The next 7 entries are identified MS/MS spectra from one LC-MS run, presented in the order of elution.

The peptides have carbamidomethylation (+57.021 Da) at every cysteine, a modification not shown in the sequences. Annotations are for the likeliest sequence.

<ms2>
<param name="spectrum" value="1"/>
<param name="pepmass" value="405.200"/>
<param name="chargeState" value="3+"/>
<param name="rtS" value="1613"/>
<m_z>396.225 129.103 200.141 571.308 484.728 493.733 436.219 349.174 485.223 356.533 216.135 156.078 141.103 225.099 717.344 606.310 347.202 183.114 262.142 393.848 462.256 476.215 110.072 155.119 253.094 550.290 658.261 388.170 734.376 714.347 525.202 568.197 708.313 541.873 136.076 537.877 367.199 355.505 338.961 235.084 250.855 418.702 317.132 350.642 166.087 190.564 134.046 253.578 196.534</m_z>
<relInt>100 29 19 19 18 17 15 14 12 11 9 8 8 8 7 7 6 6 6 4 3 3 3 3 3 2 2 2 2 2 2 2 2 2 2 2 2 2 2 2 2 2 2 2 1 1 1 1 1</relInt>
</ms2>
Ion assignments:
m/z 134.046: y1
m/z 262.142: y2
m/z 349.174: y3
m/z 462.256: y4
m/z 606.310: y6
m/z 734.376: y7
m/z 436.219: y8^2
m/z 493.733: y9^2
m/z 166.087: y3-18^2
m/z 717.344: y7-17
m/z 484.728: y9-18^2
m/z 485.223: y9-17^2
m/z 200.141: a2
m/z 110.072: imm. H
Candidates: {"NIN(deam)HQGSLSKD": "90%", "N(deam)INHQGSLSKD": "10%"}
Theoretical neutral mass: 1212.5735 Da
Share of listed intensity explained: 33%
Order not shown by the fragments: N1-I2, G6-S7

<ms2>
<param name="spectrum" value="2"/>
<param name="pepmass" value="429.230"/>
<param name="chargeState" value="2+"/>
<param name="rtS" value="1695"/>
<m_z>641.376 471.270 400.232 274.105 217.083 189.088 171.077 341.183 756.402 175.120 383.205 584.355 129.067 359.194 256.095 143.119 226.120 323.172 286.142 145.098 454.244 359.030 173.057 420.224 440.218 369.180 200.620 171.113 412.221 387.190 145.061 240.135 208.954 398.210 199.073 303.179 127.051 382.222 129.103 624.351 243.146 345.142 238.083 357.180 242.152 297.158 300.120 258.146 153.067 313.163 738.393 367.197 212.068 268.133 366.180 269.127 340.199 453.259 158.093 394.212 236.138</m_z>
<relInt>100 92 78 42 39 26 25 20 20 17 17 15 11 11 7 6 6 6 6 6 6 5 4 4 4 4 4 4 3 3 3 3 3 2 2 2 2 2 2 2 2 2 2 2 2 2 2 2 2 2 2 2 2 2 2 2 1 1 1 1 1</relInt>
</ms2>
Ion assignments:
m/z 175.120: y1
m/z 303.179: y2
m/z 400.232: y3
m/z 471.270: y4
m/z 236.138: y4^2
m/z 584.355: y5
m/z 641.376: y6
m/z 756.402: y7
m/z 217.083: b2
m/z 274.105: b3
m/z 387.190: b4
m/z 158.093: y1-17
m/z 382.222: y3-18
m/z 383.205: y3-17
m/z 453.259: y4-18
m/z 454.244: y4-17
m/z 624.351: y6-17
m/z 738.393: y7-18
m/z 199.073: b2-18
m/z 256.095: b3-18
m/z 369.180: b4-18
m/z 440.218: b5-18
m/z 189.088: a2
m/z 359.194: a4
m/z 420.224: precursor-18^2
m/z 143.119: int GL-28
m/z 145.061: int DG-28
m/z 171.113: int GL
m/z 173.057: int DG
m/z 226.120: int PQ
m/z 242.152: int GLA
m/z 286.142: int DGL
m/z 297.158: int APQ
m/z 357.180: int DGLA
Candidates: {"TDGLAPQR": "99%"}
Theoretical neutral mass: 856.4403 Da
Share of listed intensity explained: 82%
Order not shown by the fragments: none

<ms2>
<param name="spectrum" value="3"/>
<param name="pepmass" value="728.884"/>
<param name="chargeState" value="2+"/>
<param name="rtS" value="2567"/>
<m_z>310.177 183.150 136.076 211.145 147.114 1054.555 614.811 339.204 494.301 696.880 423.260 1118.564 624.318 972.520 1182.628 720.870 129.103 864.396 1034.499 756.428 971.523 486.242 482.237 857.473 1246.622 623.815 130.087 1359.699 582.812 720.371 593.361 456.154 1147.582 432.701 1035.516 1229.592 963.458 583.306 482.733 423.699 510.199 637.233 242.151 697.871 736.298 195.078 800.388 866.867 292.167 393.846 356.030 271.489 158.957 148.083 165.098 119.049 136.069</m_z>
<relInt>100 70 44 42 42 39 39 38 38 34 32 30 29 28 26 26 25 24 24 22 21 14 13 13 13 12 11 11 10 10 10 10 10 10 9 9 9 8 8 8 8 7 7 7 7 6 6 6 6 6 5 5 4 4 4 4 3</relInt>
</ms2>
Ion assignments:
m/z 147.114: y1
m/z 310.177: y2
m/z 423.260: y3
m/z 494.301: y4
m/z 593.361: y5
m/z 756.428: y6
m/z 857.473: y7
m/z 971.523: y8
m/z 1118.564: y9
m/z 1246.622: y10
m/z 623.815: y10^2
m/z 1359.699: y11
m/z 211.145: b2
m/z 339.204: b3
m/z 486.242: b4
m/z 864.396: b7
m/z 963.458: b8
m/z 1034.499: b9
m/z 1147.582: b10
m/z 129.103: y1-18
m/z 130.087: y1-17
m/z 292.167: y2-18
m/z 1054.555: y9-64
m/z 1229.592: y10-17
m/z 614.811: y10-18^2
m/z 183.150: a2
m/z 696.880: precursor-64^2
m/z 720.371: precursor-17^2
m/z 242.151: int LQ
m/z 136.076: imm. Y
Candidates: {"PLQM(ox)NTYVALYK": "99%"}
Theoretical neutral mass: 1455.7432 Da
Share of listed intensity explained: 75%
Order not shown by the fragments: none

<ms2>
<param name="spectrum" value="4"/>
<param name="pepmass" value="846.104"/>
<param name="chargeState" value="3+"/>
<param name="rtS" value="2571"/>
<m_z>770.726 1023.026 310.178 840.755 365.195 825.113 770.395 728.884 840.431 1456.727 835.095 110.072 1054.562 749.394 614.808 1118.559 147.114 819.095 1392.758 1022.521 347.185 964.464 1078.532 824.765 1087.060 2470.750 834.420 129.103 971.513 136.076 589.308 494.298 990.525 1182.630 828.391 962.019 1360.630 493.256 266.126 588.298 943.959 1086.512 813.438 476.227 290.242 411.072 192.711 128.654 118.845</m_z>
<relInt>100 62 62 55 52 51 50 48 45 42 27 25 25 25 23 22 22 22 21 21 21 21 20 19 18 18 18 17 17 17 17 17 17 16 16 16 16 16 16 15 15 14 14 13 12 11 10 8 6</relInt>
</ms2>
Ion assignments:
m/z 147.114: y1
m/z 310.178: y2
m/z 494.298: y4
m/z 971.513: y8
m/z 1118.559: y9
m/z 728.884: y12^2
m/z 1022.521: y18^2
m/z 770.395: y20^3
m/z 365.195: b3
m/z 493.256: b4
m/z 589.308: b11^2
m/z 129.103: y1-18
m/z 1054.562: y9-64
m/z 614.808: y10-18^2
m/z 1392.758: y12-64
m/z 990.525: y18-64^2
m/z 347.185: b3-18
m/z 476.227: b4-17
m/z 840.431: precursor-17^3
m/z 110.072: imm. H
m/z 136.076: imm. Y
m/z 770.726: y20^3 M+1
Candidates: {"INHQGSLSKDPLQM(ox)NTYVALYK": "90%"}
Theoretical neutral mass: 2535.2792 Da
Share of listed intensity explained: 54%
Order not shown by the fragments: I1-N2, G5-D10, L12-Q13, N15-V18, A19-L20

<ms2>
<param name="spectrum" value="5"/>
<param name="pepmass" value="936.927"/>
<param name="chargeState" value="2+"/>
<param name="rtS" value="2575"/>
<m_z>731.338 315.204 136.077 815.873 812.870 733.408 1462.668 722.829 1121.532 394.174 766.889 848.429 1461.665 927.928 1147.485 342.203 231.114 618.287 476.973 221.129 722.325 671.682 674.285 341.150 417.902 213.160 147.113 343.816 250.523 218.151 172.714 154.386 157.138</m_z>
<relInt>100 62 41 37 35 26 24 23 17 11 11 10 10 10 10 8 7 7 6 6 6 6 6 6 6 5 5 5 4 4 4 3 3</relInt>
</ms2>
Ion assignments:
m/z 147.113: y1
m/z 218.151: y2
m/z 315.204: y3
m/z 733.408: y6
m/z 848.429: y7
m/z 1121.532: y10
m/z 618.287: y11^2
m/z 1461.665: y13
m/z 731.338: y13^2
m/z 812.870: y14^2
m/z 722.829: y13-17^2
m/z 231.114: b2-18
m/z 394.174: b3-18
m/z 221.129: a2
m/z 927.928: precursor-18^2
m/z 341.150: int PEN
m/z 136.077: imm. Y
Candidates: {"FTYPENGTDDFRDPAK": "99%"}
Theoretical neutral mass: 1871.8326 Da
Share of listed intensity explained: 73%
Order not shown by the fragments: F1-T2, P4-E5, G7-D9, F11-D13

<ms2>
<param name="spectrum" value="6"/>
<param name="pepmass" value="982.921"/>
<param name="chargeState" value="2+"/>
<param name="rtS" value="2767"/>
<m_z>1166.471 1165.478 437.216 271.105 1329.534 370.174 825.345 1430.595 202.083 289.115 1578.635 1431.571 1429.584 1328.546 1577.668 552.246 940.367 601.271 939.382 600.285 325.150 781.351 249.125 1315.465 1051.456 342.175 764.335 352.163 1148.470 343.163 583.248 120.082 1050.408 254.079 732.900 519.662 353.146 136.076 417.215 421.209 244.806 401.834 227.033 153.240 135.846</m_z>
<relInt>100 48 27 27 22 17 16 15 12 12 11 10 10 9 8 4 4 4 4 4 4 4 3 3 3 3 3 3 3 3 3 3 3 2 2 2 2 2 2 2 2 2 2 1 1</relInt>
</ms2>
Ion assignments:
m/z 437.216: y3
m/z 552.246: y4
m/z 825.345: y7
m/z 940.367: y8
m/z 1166.471: y10
m/z 1329.534: y11
m/z 1430.595: y12
m/z 1577.668: y13
m/z 939.382: y16^2
m/z 202.083: b2
m/z 289.115: b3
m/z 1148.470: y10-18
m/z 271.105: b3-18
m/z 370.174: b4-18
m/z 781.351: b7-18
m/z 249.125: int FT
m/z 120.082: imm. F
m/z 136.076: imm. Y
Candidates: {"SNSVFTYPEN(deam)GTDDFRD": "98%"}
Theoretical neutral mass: 1963.8072 Da
Share of listed intensity explained: 66%
Order not shown by the fragments: P8-E9, G11-D13, F15-D17

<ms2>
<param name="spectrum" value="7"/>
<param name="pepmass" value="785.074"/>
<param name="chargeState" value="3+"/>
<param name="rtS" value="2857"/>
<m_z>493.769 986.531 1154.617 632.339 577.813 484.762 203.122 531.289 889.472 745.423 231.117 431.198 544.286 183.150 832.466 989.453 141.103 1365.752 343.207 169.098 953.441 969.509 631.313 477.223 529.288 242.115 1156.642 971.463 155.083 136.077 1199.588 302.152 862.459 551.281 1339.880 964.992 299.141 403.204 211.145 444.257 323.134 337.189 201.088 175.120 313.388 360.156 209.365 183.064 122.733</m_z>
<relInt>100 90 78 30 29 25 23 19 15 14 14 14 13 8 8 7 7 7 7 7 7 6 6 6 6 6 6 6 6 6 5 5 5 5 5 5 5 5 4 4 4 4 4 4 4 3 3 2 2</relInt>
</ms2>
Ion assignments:
m/z 175.120: y1
m/z 343.207: y3
m/z 444.257: y4
m/z 531.289: y5
m/z 632.339: y6
m/z 745.423: y7
m/z 832.466: y8
m/z 889.472: y9
m/z 986.531: y10
m/z 493.769: y10^2
m/z 529.288: y11^2
m/z 1154.617: y12
m/z 577.813: y12^2
m/z 231.117: b2
m/z 302.152: b3
m/z 431.198: b4
m/z 544.286: b5
m/z 631.313: b6
m/z 989.453: b10
m/z 1199.588: b12
m/z 969.509: y10-17
m/z 484.762: y10-18^2
m/z 971.463: b10-18
m/z 203.122: a2
m/z 403.204: a4
m/z 141.103: int PA-28
m/z 155.083: int PG
m/z 169.098: int PA
m/z 183.150: int PL-28
m/z 201.088: int AE
m/z 211.145: int PL
m/z 242.115: int PGS
Candidates: {"MVAEISPSSSPLPAPGSLTSTPAR": "90%"}
Theoretical neutral mass: 2352.1995 Da
Share of listed intensity explained: 88%
Order not shown by the fragments: M1-V2, P7-S10, P11-L12, P22-A23

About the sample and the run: Species sampled: Homo sapiens. Precursors were fragmented using HCD.